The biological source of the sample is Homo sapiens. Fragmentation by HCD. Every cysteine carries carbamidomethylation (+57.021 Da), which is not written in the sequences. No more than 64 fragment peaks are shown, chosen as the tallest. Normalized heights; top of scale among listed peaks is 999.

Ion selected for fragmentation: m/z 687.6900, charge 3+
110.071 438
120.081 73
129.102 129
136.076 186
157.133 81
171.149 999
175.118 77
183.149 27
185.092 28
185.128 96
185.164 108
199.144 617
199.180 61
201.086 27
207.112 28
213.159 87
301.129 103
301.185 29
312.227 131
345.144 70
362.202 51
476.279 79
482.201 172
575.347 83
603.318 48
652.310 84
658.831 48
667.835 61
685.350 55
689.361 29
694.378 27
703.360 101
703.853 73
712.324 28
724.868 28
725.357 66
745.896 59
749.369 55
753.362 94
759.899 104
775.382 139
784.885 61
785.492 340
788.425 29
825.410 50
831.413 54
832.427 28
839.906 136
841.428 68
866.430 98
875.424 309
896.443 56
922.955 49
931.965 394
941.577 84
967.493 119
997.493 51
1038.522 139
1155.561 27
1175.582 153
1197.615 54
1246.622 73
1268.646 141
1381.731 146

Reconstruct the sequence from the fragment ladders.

A neutral mass of 2060.048 Da follows from the precursor at m/z 687.6900 with charge 3+.

Stepping through the y ions from the C-terminus, beginning from water plus a proton (19.018):
y2 345.144: +326.126 = possibly Y + Y
y3 482.201: +137.057 = H
y5 652.310: +170.109 = a gap (could be A + V, or G + L/I, in either order)
y6 753.362: +101.052 = T
y7 866.430: +113.068 = L/I
y8 967.493: +101.063 = T
y9 1038.522: +71.029 = A
y10 1175.582: +137.060 = H
y11 1246.622: +71.040 = A
What is left from the last y ion to MH+: 814.43 = a gap that this step does not resolve

b ladder as read from the N-terminus, with a proton (1.007) as the base:
b2 199.144: +198.137 = possibly V + V
b3 312.227: +113.083 = L/I

Given the precursor mass, the b ion at 312.227 and the y ion at 1246.622 break bonds that are 503.21 apart: a gap that this step does not resolve

Partial sequence: [198.137]L[503.21]AHATLT[170.109]H[326.126]. Read L as L or I.

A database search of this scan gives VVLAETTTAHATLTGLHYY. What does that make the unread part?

198.137 Da is VV, whose residues add up to 198.137.
503.21 Da is AETTT, whose residues add up to 503.223.
170.109 Da is GL, whose residues add up to 170.106.
326.126 Da is YY, whose residues add up to 326.127.
The peptide's calculated mass is 2060.058 Da.

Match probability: 99%
Identified fragments: y2 (345.144), y3 (482.201), y5 (652.310), y6 (753.362), y7 (866.430), y8 (967.493), y9 (1038.522), y10 (1175.582), y11 (1246.622), y13++ (724.868), y14++ (775.382), y15++ (839.906), y16++ (875.424), y17++ (931.965), b2 (199.144), b3 (312.227), y17-H2O++ (922.955), a2 (171.149), LA-CO internal (157.133), LA internal (185.128), VL-CO internal (185.164), AE internal (201.086), VL internal (213.159), HY internal (301.129), imm H (110.071), imm Y (136.076)